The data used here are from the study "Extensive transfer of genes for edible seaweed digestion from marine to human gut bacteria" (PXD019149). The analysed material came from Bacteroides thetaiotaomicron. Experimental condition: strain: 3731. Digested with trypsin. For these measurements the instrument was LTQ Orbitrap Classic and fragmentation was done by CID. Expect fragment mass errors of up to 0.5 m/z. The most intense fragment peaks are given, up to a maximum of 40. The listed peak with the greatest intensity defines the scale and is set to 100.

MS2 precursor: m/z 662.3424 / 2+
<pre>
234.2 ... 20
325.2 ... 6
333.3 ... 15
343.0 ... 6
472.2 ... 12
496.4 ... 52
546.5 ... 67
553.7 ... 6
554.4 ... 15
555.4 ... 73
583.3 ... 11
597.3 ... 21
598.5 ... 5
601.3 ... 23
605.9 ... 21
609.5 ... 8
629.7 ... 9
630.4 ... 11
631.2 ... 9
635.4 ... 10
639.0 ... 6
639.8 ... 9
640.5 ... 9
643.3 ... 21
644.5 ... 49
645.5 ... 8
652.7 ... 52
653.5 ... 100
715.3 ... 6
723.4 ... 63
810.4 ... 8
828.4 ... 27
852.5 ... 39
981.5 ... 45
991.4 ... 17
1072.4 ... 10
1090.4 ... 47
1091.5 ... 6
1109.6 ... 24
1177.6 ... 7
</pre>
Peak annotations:
234.2 y2
325.2 b3-H2O
333.3 y3
472.2 b4
496.4 y4
546.5 y10-H2O++
555.4 y10++
583.3 b5-H2O
601.3 b5
605.9 y11++
609.5 y5
653.5 parent-H2O++
715.3 b7
723.4 y7
810.4 b8-H2O
828.4 b8
852.5 y8
981.5 y9
991.4 b9
1090.4 b10
1109.6 y10
1177.6 b11
Best candidate: ITQEEGGIYVSK
Assignment confidence: near certain
Precursor mass error: -1.2 ppm
Share of listed intensity explained: 73%
Bond coverage: 10 of 11
Precursor neutral mass: 1322.670 Da
Residues the ladder does not order: none